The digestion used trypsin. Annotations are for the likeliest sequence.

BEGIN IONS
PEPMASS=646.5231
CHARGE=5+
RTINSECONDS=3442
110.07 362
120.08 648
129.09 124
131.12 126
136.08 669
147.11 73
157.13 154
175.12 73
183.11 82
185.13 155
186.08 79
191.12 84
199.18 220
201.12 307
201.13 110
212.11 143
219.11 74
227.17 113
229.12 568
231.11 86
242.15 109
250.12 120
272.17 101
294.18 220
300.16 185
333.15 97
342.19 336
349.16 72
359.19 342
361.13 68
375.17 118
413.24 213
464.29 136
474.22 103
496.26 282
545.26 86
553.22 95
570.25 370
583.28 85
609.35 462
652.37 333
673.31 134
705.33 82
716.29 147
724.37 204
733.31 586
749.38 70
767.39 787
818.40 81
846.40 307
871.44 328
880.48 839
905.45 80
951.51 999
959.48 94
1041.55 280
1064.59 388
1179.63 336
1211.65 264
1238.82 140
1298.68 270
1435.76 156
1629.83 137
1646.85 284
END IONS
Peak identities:
y1 +R	175.12
y2 +P	272.17
y4 +HS	496.26
y5 +I	609.35
y6 +D	724.37
y7 +F	871.44
y9 +GL	1041.55
y11 +GL	1211.65
y12 +S	1298.68
y15 +PNH	1646.85
y16^2+ +Y	905.45
b5	570.25
b6 +Y	733.31
b7 +I	846.40
b8 +L	959.48
b17^3+	673.31
b5-17	553.22
b6-17	716.29
int(FA-28)	191.12
int(IL-28)	199.18
int(FA)	219.11
int(IL)	227.17
int(LQ)	242.15
int(FAN)	333.15
int(PNH)	349.16
int(PNY)	375.17
imm. H	110.07
imm. F	120.08
imm. Y	136.08
First choice: KDDPNYILQFANYPNHSGLGLFDIHSPR, probability 99%
Modified residues: none
Molecular formula: C147H214N40O43
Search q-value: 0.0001
Precursor neutral mass: 3227.579 Da
Probably co-isolated: IDIAIDSTGIFK/2 at m/z 646.86, with y1 147.11, b2 229.12, y2 294.18, b4 413.24, y4 464.29, y6 652.37, y7 767.39, y8 880.48, y9 951.51, y10 1064.59, y11 1179.63